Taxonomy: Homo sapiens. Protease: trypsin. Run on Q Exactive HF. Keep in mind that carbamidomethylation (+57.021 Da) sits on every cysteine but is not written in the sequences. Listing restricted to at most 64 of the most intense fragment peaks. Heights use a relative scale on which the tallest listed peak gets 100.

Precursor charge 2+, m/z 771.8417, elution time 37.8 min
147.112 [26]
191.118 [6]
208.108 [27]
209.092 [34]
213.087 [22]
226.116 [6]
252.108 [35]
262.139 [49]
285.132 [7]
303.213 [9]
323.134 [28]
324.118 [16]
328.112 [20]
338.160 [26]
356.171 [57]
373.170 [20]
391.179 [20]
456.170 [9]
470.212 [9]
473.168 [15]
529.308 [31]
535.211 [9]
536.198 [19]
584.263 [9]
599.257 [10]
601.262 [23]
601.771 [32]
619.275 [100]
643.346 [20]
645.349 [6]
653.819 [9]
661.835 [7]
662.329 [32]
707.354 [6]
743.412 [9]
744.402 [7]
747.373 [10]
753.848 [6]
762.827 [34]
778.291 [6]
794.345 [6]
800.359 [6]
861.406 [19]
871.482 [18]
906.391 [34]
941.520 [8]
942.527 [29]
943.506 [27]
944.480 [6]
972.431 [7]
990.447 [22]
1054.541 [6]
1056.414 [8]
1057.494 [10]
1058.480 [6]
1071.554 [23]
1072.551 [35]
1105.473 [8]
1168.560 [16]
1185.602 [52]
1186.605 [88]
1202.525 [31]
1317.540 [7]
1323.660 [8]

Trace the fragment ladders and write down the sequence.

For the precursor at m/z 771.8417 in charge state 2+, the neutral mass is 1541.669 Da.

Start at 19.018 (water plus a proton) and follow the y series from the C-terminus:
y1 147.112: +128.094 = K
y2 262.139: +115.027 = D
y3 391.179: +129.040 = E
y5 619.275: +228.096 = tentatively D + L/I, or E + V, or M + P, or N + N, order unknown
y6 747.373: +128.098 = K
y7 861.406: +114.033 = N
y8 990.447: +129.041 = E
y9 1105.473: +115.026 = D
y10 1202.525: +97.052 = P
y11 1317.540: +115.015 = D
Last y ion to MH+: 225.14 = tentatively K + P, order unknown

Result: [225.14 Da]DPDENK[228.096 Da]EDK, incomplete where a mass is shown.

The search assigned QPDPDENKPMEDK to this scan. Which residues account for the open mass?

Gap 225.14 -> QP (225.111)
Gap 228.096 -> PM (228.093)
The peptide's calculated mass is 1541.667 Da.

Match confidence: high
Explained peaks:
147.112,y1+
262.139,y2+
391.179,y3+
619.275,y5+
747.373,y6+
861.406,y7+
990.447,y8+
1105.473,y9+
1202.525,y10+
601.771,y10++
1317.540,y11+
226.116,b2+
373.170,y3-H2O+
601.262,y5-H2O+
972.431,y8-H2O+
208.108,b2-H2O+
209.092,b2-NH3+
323.134,b3-H2O+
324.118,b3-NH3+
535.211,b5-H2O+
536.198,b5-NH3+
778.291,b7-H2O+
906.391,b8-H2O+
762.827,p-H2O++
213.087,int PD
328.112,int DPD
456.170,int PDEN
473.168,int PMED
584.263,int PDENK